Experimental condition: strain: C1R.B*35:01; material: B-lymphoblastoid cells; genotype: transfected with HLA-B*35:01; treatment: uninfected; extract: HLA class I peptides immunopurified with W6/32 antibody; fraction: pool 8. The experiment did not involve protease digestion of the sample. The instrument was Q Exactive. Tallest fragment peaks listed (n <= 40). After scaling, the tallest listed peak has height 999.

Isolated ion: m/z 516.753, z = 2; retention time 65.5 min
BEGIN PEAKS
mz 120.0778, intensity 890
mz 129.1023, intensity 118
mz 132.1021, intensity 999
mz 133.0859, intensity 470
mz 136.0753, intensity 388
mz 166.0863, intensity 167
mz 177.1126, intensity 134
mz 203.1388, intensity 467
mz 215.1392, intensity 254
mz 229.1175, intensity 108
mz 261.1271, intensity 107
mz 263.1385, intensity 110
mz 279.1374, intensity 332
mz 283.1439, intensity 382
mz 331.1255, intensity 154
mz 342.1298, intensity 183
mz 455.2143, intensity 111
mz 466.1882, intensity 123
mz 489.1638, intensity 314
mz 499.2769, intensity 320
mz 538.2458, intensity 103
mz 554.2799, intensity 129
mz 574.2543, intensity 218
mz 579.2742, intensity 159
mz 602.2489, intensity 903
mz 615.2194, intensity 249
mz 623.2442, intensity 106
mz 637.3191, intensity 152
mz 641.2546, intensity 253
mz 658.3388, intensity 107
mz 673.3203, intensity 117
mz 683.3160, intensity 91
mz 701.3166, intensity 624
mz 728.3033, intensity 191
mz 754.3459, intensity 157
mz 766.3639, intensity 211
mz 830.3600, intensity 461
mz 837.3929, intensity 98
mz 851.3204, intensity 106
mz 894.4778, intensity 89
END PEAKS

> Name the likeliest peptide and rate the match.
M(+15.99)PEDLVEAL
Confidence in the match: firm
Also possible: none found

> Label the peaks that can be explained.
mz,ion
132.1021,y1
602.2489,b5
701.3166,b6
203.1388,y2
830.3600,b7
489.1638,b4
574.2543,a5
766.3639,b7-CH4SO
342.1298,internal PED
637.3191,b6-CH4SO
554.2799,internal PEDLV
673.3203,a6
455.2143,internal PEDL
837.3929,b8-CH4SO

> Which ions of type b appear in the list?
b4, b5, b6 and b7.